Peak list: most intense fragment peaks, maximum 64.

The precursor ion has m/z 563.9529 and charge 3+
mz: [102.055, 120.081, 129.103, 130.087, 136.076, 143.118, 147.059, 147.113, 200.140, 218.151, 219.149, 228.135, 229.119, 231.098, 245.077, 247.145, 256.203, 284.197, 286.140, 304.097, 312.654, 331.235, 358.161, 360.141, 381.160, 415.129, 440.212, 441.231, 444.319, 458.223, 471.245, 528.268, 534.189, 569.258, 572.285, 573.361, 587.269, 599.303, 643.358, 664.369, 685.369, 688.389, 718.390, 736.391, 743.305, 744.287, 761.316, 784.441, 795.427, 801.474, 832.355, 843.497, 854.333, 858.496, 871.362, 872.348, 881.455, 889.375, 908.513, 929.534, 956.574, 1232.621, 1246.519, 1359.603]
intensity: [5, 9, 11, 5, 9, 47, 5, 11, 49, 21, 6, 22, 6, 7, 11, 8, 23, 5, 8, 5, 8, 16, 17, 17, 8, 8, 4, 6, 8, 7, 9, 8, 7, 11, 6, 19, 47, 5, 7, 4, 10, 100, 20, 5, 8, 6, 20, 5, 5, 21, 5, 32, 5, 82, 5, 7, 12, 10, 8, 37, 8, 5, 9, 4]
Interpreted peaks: 147.113 -> y1 +K | 218.151 -> y2 +A | 331.235 -> y3 +I | 444.319 -> y4 +I | 573.361 -> y5 +E | 688.389 -> y6 +D | 801.474 -> y7 +L | 858.496 -> y8 +G | 929.534 -> y9 +A | 761.316 -> b6 | 832.355 -> b7 +A | 889.375 -> b8 +G | 1246.519 -> b11 +LDE | 1359.603 -> b12 +I | 129.103 -> y1-H2O | 130.087 -> y1-NH3 | 200.140 -> y2-H2O | 784.441 -> y7-NH3 | 743.305 -> b6-H2O | 744.287 -> b6-NH3 | 871.362 -> b8-H2O | 872.348 -> b8-NH3 | 229.119 -> int(LD) | 231.098 -> int(TE) | 245.077 -> int(DE) | 286.140 -> int(GLD) | 358.161 -> int(LDE) | 360.141 -> int(TEE) | 471.245 -> int(LDEI) | 102.055 -> immonium E
Peptide candidates:
- (+43.01)-NLTEEMAGLDEIIAK 99%
Chemical formula: C71H120N18O27S
Explained intensity: 58%
Precursor neutral mass: 1688.837 Da
Stretches of unproven order: N1-M6

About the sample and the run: Sample species: Homo sapiens. Conditions of this sample: clinical group: histologically normal; time: adult; material: heart; extract: SDS-PAGE gel protein fractionation; method: gel fractionation, LTQ Orbitrap Velos; fraction: 07. The peptides come from proteins digested with trypsin. The peptide ions were fragmented by HCD.